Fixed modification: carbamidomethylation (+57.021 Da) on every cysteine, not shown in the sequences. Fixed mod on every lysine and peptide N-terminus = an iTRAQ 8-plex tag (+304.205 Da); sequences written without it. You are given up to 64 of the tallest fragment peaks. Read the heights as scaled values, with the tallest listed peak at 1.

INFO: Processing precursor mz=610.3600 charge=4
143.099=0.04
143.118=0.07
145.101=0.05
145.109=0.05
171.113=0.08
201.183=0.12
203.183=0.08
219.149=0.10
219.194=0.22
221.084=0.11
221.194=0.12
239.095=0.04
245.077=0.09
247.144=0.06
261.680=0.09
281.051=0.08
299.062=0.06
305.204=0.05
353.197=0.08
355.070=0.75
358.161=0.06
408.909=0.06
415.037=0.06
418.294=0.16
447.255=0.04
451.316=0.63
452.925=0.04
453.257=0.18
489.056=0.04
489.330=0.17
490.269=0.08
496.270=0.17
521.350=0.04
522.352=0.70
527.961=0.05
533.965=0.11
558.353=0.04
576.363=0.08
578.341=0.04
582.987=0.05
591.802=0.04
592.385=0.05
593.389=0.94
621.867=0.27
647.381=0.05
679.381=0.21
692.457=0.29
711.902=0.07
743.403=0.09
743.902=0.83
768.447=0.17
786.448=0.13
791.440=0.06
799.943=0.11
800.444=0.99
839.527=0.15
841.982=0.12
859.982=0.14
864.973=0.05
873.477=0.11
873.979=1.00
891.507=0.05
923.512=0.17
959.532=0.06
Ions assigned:
m/z 143.118: internal-VA-CO
m/z 171.113: internal-VA
m/z 219.149: internal-FV-CO
m/z 245.077: internal-DE
m/z 247.144: internal-FV
m/z 261.680: y2^2
m/z 358.161: internal-DEL
m/z 418.294: b1
m/z 451.316: y1
m/z 489.330: b2
m/z 522.352: y2
m/z 558.353: b3-H2O
m/z 576.363: b3
m/z 593.389: y3
m/z 621.867: b6^2
m/z 679.381: b7^2
m/z 692.457: y4
m/z 743.902: b8^2
m/z 791.440: b9-H2O^2
m/z 800.444: b9^2
m/z 839.527: y5
m/z 864.973: b10-H2O^2
m/z 873.979: b10^2
m/z 923.512: b11^2
Suggested sequence: LASM(ox)SKDELFVAAK
Match confidence: confident, 99%
Not ruled out: n/a
Formula: C88[13C]21H184N25[15N]3O31S | Monoisotopic mass: 2437.4019 Da | Error: +3.7 ppm | Cleavages seen: 11 of 13 | Neutral mass: 2437.411 Da | Order not shown by the fragments: M4-K6

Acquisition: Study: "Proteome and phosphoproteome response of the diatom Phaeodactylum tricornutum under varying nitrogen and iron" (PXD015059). In terms of species, the sample is from Phaeodactylum tricornutum. Experimental condition: material: cells; fraction: fraction 2. The mass spectrometer used for acquisition was LTQ Orbitrap Velos.